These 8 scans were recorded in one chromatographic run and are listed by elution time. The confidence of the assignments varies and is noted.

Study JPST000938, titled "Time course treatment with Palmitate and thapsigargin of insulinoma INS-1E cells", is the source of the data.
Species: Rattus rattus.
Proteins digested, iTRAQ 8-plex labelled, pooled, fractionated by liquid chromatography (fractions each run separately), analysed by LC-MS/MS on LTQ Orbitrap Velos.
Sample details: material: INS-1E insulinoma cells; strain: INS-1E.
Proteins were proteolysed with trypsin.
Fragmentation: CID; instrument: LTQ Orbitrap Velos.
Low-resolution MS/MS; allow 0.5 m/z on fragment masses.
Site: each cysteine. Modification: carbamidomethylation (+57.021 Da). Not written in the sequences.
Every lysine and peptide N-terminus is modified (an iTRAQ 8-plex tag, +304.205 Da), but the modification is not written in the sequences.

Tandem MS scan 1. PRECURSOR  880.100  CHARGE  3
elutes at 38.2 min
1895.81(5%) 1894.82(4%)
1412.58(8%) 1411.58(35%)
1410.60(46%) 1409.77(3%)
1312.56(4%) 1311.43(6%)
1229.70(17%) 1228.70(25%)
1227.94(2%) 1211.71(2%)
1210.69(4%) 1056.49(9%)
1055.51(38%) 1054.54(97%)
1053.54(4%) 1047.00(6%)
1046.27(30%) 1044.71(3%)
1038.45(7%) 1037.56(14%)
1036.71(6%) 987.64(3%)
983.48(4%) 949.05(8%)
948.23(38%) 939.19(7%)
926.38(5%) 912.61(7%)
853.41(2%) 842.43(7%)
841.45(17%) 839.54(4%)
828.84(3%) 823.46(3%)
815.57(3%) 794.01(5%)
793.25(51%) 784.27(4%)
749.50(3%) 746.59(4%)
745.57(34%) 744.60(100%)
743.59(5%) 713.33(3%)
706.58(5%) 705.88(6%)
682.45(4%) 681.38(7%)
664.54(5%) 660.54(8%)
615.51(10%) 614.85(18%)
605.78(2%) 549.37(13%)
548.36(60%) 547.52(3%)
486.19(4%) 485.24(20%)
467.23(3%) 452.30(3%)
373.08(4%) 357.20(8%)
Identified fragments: b(1) = 452.30; y(2) = 548.36; y(2) M+1 = 549.37; y(10)^2+ = 614.85; y(11)^2+ = 664.54; b(10)^2+ = 705.88; y(4) or y(12)^2+ = 744.60; y(13)^2+ = 793.25; y(5) = 815.57; b(4) = 839.54; b(15)^2+ = 912.61; b(5) = 926.38; b(16)^2+ = 948.23; b(6) = 983.48; y(7) = 987.64; y(8) = 1044.71; b(18)^2+ = 1046.27; b(7) = 1054.54; b(7) M+1 = 1055.51; y(10)-H2O = 1210.69; y(10) = 1228.70; y(10) M+1 = 1229.70; b(9) = 1311.43; b(9) M+1 = 1312.56; b(10) = 1410.60; b(10) M+1 = 1411.58; b(16) = 1894.82; b(16) M+1 = 1895.81
Top candidate: M[+15.9949]EEESGAPCVPSGN[+0.9840]GAPVPK
Assignment confidence: 0.95
Chemical formula: C97[13C]14H180N28[15N]2O39S2 | Bond coverage: 12 of 19 | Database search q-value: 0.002 | Precursor neutral mass: 2637.278 Da

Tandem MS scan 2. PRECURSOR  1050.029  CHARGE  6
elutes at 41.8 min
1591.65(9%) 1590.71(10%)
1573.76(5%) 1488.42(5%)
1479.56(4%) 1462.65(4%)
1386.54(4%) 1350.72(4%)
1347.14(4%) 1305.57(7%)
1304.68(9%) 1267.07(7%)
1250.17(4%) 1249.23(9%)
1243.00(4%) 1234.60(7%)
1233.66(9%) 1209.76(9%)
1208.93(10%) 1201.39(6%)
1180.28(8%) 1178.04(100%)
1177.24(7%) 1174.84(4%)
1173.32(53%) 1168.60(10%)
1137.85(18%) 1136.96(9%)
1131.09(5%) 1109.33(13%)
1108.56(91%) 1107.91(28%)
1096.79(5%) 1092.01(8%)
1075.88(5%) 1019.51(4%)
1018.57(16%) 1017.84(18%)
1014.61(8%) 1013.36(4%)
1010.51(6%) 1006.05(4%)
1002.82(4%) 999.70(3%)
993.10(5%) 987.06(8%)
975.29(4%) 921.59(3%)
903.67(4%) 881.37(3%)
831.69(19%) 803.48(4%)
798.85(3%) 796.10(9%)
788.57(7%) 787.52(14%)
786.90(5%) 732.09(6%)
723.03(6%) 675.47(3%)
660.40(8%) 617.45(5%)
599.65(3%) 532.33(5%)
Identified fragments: b(16)^2+ = 1136.96
Top candidate: FEIIN[+0.9840]AIYEPTEEECEWKPDEEDEVSEELKEKAMIEDEK
Assignment confidence: 0.40
Not ruled out: FEIINAIYEPTEEECEWKPDEEDEVSEELKEKAMIEDEK as its M+1 isotope [0.15]; other [0.45]
A deamidated peptide is hard to tell from a heavier isotope of the unmodified one.
Precursor neutral mass: 6294.130 Da

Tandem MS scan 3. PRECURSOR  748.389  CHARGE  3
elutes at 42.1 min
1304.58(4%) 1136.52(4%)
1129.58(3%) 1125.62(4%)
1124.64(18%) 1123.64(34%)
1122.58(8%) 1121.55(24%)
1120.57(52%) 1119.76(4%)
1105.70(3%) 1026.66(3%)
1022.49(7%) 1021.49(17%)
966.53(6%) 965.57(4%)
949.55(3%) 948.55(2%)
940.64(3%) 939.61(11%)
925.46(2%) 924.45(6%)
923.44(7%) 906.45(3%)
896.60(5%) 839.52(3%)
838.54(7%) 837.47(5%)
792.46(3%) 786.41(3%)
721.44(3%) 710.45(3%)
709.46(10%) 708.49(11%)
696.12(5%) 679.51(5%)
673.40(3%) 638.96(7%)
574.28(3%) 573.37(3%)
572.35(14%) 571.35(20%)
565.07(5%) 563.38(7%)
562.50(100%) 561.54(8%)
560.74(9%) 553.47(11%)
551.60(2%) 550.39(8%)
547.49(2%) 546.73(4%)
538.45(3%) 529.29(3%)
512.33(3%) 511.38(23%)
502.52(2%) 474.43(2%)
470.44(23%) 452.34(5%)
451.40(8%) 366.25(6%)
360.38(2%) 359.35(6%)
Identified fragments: y(1) = 451.40; y(5)^2+ = 470.44; b(7)^2+ = 511.38; y(2) = 550.39; y(7)-H2O^2+ = 553.47; b(8)^2+ = 560.74; y(7)^2+ = 562.50; y(3) = 679.51; b(4) = 721.44; b(5) = 792.46; y(14)^2+ = 896.60; b(6) = 906.45; y(5) = 939.61; y(5) M+1 = 940.64; b(7) = 1021.49; b(7) M+1 = 1022.49; y(6) = 1026.66; y(7)-H2O = 1105.70; b(8) = 1120.57; b(8) M+1 = 1121.55; y(7) = 1123.64; y(7) M+1 = 1124.64; b(10) = 1304.58
Top candidate: M[+15.9949]D[-18.0106]ATANDVPSPYEVK
Assignment confidence: 0.35
Not ruled out: M[+15.9949]DAT[-18.0106]ANDVPSPYEVK [0.30]; M[+15.9949]DATAND[-18.0106]VPSPYEVK [0.25]
The doubt is over which residue is modified.
Precursor neutral mass: 2242.145 Da

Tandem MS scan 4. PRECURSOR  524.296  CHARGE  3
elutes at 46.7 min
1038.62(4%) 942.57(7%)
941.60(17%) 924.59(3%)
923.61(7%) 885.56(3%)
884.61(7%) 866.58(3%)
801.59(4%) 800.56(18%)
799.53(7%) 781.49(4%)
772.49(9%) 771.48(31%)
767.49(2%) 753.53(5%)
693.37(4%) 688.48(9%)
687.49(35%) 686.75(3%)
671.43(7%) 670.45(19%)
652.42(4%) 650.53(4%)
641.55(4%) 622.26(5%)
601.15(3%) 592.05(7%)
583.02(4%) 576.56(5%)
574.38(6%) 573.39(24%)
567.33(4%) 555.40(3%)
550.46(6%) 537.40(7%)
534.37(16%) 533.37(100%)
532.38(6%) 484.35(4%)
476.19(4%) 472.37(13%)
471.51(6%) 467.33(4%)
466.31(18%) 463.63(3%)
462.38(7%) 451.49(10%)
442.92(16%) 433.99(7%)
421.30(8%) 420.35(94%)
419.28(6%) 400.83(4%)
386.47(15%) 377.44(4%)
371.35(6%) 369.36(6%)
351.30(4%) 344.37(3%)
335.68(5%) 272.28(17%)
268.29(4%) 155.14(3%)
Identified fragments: no assignments
Top candidate: not identified
Precursor neutral mass: 1569.866 Da

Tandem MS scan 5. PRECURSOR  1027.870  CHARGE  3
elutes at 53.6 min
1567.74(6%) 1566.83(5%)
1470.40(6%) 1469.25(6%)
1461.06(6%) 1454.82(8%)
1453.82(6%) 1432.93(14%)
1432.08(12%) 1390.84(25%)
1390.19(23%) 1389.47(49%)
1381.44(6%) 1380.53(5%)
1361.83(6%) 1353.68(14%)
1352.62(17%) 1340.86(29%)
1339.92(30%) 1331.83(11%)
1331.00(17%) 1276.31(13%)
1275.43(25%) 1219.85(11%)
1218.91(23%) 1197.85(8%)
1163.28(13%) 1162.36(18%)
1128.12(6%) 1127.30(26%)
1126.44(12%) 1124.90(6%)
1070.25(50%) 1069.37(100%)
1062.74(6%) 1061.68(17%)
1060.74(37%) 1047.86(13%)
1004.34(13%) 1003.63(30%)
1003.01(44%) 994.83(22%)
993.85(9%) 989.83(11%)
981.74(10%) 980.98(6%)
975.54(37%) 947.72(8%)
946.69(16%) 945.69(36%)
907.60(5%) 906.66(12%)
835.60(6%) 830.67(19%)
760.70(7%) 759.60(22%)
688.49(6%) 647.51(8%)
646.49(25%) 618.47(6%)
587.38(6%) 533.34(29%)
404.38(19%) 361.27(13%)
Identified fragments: y(3) = 361.27; b(1) = 404.38; b(2) = 533.34; y(5) = 587.38; a(3) = 618.47; b(3) = 646.49; b(3) M+1 = 647.51; y(6) = 688.49; b(4) = 759.60; b(4) M+1 = 760.70; b(5) = 830.67; y(7) = 835.60; y(8) = 906.66; y(8) M+1 = 907.60; b(6) = 945.69; b(6) M+1 = 946.69; b(7) = 1060.74; b(7) M+1 = 1061.68; y(19)^2+ = 1069.37; y(20)^2+ = 1126.44; y(21)^2+ = 1162.36; b(19)^2+ = 1197.85; y(22)^2+ = 1218.91; y(23)^2+ = 1275.43; y(24)^2+ = 1339.92; y(12) or b(22)-H2O^2+ = 1352.62; b(23)^2+ = 1389.47; y(13) = 1453.82; y(14) = 1566.83; y(14) M+1 = 1567.74
Top candidate: VEIIAN[+0.9840]DQGNRITPSYVAFTPEGER
Assignment confidence: 0.85
Not ruled out: other [0.15]
Chemical formula: C128[13C]7H213N36[15N]O45 | Bond coverage: 15 of 24 | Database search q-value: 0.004 | Precursor neutral mass: 3080.588 Da

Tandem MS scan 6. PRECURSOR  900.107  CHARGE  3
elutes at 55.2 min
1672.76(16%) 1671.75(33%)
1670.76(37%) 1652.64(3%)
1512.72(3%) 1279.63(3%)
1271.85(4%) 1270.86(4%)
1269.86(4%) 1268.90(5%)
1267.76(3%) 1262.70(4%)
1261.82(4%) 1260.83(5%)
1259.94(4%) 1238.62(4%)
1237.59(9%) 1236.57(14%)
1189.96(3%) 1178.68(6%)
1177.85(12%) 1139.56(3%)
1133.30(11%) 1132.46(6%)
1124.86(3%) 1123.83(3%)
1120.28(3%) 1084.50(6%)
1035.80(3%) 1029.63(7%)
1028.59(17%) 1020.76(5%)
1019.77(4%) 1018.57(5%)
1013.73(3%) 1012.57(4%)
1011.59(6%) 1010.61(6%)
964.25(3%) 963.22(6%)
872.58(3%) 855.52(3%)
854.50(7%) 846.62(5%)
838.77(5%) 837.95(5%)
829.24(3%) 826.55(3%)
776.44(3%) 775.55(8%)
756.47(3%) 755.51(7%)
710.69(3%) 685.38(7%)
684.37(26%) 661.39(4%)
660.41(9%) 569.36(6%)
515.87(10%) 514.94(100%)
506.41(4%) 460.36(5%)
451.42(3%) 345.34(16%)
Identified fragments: y(3) = 345.34; y(4) = 460.36; y(9)^2+ = 514.94; y(6) = 660.41; y(6) M+1 = 661.39; y(12)^2+ = 710.69; y(7) = 775.55; y(7) M+1 = 776.44; y(9)-H2O = 1010.61; y(9) = 1028.59; y(9) M+1 = 1029.63; y(18)^2+ = 1035.80; b(17)^2+ = 1120.28; b(18)^2+ = 1177.85; b(9) = 1279.63; b(12) = 1670.76; b(12) M+1 = 1671.75
Top candidate: NPP[+15.9949]GFAFVEFEDPRDAEDAVR
Assignment confidence: 0.30
Not ruled out: other [0.70]
Precursor neutral mass: 2697.299 Da

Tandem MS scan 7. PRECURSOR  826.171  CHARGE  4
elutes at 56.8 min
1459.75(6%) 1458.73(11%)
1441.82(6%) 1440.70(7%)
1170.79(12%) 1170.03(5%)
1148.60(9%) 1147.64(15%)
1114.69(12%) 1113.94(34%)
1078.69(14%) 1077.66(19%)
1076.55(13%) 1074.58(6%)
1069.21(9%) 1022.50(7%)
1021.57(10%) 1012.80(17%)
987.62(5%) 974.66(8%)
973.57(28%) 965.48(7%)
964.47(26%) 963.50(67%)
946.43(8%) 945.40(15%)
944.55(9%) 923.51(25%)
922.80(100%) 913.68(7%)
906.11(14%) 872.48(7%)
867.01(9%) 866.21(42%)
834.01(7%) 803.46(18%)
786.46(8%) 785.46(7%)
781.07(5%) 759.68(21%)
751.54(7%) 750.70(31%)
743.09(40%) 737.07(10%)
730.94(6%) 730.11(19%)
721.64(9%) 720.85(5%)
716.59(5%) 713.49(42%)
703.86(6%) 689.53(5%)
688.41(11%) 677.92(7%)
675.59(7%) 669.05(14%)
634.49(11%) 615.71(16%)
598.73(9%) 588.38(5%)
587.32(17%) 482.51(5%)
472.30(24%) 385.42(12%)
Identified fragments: y(3) = 385.42; y(4) = 472.30; y(8)^2+ = 482.51; y(5) = 587.32; y(5) M+1 = 588.38; b(8)^2+ = 598.73; b(9)^2+ = 634.49; b(10)^2+ = 677.92; y(6) = 688.41; y(6) M+1 = 689.53; y(13)^2+ = 730.11; b(11)^2+ = 759.68; y(7)-H2O = 785.46; y(7) = 803.46; b(13)^2+ = 866.21; b(14)-H2O^2+ = 913.68; b(14)^2+ = 922.80; y(8)-H2O = 945.40; y(8) = 963.50; y(8) M+1 = 964.47; b(16)-H2O^2+ = 1012.80; b(16)^2+ = 1021.57; b(17)-H2O^2+ = 1069.21; y(9) = 1076.55; b(18)^2+ = 1113.94; y(10) = 1147.64; y(10) M+1 = 1148.60; y(13)-H2O = 1440.70; y(13)-H2O M+1 = 1441.82; y(13) = 1458.73; y(13) M+1 = 1459.75
Top candidate: ADHQPLTEASYVNLPTIALCN[+0.9840]TDSPLR
Assignment confidence: 0.95
Chemical formula: C136[13C]7H229N38[15N]O48S | Bond coverage: 15 of 26 | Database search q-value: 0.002 | Precursor neutral mass: 3300.655 Da

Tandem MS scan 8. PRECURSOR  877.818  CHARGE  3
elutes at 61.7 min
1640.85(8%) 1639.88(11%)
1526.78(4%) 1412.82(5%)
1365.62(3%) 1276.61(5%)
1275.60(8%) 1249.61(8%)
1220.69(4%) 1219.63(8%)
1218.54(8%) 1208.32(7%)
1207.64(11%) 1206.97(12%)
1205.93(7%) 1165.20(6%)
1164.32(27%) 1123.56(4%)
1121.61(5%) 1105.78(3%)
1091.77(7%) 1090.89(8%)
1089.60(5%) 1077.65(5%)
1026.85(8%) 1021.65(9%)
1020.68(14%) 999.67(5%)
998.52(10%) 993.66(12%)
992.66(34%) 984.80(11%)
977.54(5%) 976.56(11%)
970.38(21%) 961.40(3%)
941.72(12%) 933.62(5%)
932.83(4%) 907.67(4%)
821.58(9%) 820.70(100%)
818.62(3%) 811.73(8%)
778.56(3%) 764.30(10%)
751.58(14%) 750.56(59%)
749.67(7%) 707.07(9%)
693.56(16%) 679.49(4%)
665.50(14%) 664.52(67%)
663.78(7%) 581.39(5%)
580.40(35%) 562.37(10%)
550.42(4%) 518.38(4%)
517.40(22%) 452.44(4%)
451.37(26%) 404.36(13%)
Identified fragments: b(1) = 404.36; y(1) = 451.37; y(1) M+1 = 452.44; b(2) = 517.40; b(2) M+1 = 518.38; y(2)-H2O = 562.37; y(2) = 580.40; y(2) M+1 = 581.39; b(3) = 664.52; b(3) M+1 = 665.50; y(3) = 693.56; b(10)^2+ = 707.07; y(4) = 750.56; y(4) M+1 = 751.58; b(11)^2+ = 764.30; b(12)-H2O^2+ = 811.73; b(5) = 818.62; b(12)^2+ = 820.70; y(13)^2+ = 907.67; b(6) = 933.62; b(14)^2+ = 941.72; b(15)^2+ = 970.38; y(15)^2+ = 984.80; y(6) = 992.66; y(6) M+1 = 993.66; b(7) = 1020.68; b(7) M+1 = 1021.65; b(16)^2+ = 1026.85; y(7) = 1105.78; b(8) = 1121.61; b(9) = 1249.61; b(10) = 1412.82; b(11) = 1526.78; b(12) = 1639.88; b(12) M+1 = 1640.85
Top candidate: VLFPGN[+0.9840]STQYNILEGLEK
Assignment confidence: 0.95
Chemical formula: C106[13C]14H191N27[15N]2O36 | Bond coverage: 15 of 17 | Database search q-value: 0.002 | Precursor neutral mass: 2630.432 Da